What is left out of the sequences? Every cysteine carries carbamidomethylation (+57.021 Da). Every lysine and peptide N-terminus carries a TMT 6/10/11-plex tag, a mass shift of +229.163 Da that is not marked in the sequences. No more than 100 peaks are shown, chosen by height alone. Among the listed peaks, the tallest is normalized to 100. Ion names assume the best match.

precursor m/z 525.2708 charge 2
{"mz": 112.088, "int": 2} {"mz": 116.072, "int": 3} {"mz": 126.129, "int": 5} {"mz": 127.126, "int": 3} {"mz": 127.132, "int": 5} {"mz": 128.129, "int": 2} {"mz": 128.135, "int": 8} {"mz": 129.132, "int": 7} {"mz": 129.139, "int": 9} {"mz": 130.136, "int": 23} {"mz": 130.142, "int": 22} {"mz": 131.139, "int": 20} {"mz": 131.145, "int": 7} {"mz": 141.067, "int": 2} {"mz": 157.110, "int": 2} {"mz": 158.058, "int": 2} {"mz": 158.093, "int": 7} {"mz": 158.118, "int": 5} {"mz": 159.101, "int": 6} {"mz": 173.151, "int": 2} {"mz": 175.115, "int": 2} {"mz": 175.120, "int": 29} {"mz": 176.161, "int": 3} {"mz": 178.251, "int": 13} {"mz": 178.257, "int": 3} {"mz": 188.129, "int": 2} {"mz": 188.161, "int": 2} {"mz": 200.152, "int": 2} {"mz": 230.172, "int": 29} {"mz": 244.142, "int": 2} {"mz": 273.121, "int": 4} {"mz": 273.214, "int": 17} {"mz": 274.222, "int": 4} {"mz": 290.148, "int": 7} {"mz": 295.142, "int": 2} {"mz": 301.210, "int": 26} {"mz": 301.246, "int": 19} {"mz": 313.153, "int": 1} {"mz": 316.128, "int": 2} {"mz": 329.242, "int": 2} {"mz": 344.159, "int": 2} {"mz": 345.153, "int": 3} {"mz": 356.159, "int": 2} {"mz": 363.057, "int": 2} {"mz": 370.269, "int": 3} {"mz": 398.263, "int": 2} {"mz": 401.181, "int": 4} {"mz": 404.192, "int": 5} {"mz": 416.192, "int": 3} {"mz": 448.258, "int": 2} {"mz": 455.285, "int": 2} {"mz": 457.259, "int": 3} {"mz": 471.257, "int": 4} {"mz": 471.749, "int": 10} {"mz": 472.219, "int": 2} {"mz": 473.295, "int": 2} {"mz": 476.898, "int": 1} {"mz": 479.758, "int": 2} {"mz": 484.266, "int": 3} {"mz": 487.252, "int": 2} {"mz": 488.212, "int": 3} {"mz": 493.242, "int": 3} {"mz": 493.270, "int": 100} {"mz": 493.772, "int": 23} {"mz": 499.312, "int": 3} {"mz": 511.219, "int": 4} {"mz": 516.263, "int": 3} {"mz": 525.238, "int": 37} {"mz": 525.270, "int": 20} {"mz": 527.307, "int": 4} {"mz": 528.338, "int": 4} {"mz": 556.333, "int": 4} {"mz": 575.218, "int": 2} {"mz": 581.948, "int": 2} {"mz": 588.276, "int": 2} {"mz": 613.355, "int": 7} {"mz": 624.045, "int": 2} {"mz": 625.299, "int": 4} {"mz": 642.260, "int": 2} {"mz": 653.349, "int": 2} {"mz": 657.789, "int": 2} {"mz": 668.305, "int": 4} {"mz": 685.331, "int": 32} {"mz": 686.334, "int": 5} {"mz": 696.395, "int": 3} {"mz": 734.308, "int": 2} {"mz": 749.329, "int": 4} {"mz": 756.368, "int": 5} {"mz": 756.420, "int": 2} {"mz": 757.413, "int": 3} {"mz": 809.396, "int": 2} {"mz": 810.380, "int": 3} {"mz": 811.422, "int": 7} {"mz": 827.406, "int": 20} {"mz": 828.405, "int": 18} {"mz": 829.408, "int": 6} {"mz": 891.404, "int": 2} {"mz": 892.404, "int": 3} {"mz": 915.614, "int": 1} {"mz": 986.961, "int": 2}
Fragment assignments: 493.270 is p-CH4SO++, 685.331 is y7-CH4SO, 175.120 is y1, 230.172 is tag ion, 301.210 is b1, 130.136 is reporter ion, 493.772 is p-CH4SO++ 13C, 130.142 is reporter ion, 131.139 is reporter ion, 525.270 is p++, 273.214 is a1, 129.139 is reporter ion, 128.135 is reporter ion, 290.148 is y2, 158.093 is y1-NH3, 131.145 is reporter ion, 613.355 is b5, 129.132 is reporter ion, 811.422 is b7-CH4SO, 126.129 is reporter ion, 686.334 is y7-CH4SO 13C, 127.132 is reporter ion, 556.333 is b4, 528.338 is a4, 273.121 is y2-NH3, 749.329 is y7, 696.395 is b6-CH4SO, 516.263 is p-H2O++, 127.126 is reporter ion, 370.269 is a2, 112.088 is imm(R-NH3), 128.129 is reporter ion, 455.285 is b3, 588.276 is y6-CH4SO, 575.218 is internal PGTGM(ox)D, 398.263 is b2, 157.110 is y1-H2O, 313.153 is internal PGTG
Potential peptides: {"APGTGM(ox)DR": "99%"}
Mods: oxidation on M6 | Explained intensity: 63% | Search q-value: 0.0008 | From protein: 60 kDa chaperonin (Dhaf_0716, B8FVZ4) | Location: 280-287 | Protein's organism: Desulfitobacterium hafniense | Neutral mass: 1048.527 Da | Order not shown by the fragments: none

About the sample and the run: Organism of origin: Desulfitobacterium hafniense DCB-2. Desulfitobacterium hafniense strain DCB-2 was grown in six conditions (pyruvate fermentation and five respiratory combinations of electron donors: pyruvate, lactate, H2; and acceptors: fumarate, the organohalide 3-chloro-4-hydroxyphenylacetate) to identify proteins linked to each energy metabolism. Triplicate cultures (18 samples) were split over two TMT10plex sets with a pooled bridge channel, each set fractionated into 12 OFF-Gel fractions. Experimental condition: strain: DCB-2; material: cells; extract: OFF-Gel peptide fraction; fraction: 01. Digestion of the proteins employed trypsin. Spectra were acquired by HCD fragmentation; the instrument was Orbitrap Fusion Lumos.